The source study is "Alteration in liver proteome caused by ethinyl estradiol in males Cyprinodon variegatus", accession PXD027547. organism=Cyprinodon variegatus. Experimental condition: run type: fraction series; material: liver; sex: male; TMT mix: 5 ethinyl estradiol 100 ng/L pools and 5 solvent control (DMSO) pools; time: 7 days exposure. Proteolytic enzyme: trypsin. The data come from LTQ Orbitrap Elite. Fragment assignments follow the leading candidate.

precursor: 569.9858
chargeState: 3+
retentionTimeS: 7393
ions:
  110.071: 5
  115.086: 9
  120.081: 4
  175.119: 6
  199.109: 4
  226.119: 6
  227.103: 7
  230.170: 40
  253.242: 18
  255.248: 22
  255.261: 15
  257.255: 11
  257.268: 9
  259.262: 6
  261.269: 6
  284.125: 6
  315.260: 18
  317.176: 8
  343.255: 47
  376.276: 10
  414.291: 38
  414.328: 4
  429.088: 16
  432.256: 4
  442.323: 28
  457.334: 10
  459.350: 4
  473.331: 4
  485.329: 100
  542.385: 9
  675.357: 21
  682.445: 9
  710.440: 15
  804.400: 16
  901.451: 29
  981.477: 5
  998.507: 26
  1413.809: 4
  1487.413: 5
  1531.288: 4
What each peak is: 175.12 y1, 199.11 internal PE-CO, 226.12 internal PQ, 227.10 internal PE, 230.17 cleaved tag, 284.13 internal PEG, 315.26 a1, 343.26 b1, 414.29 b2, 432.26 y4, 457.33 a3, 485.33 b3, 675.36 y6, 682.45 a5, 710.44 b5, 804.40 y7, 901.45 y8, 981.48 y9-NH3, 998.51 y9
Peptide candidates:
- [TMT6plex]-LAAPQPPEGWSGLR, probability 99%
Precursor error: +2.9 ppm
Matched intensity: 67%
Backbone bonds with an ion: 9 of 13
Neutral mass: 1706.936 Da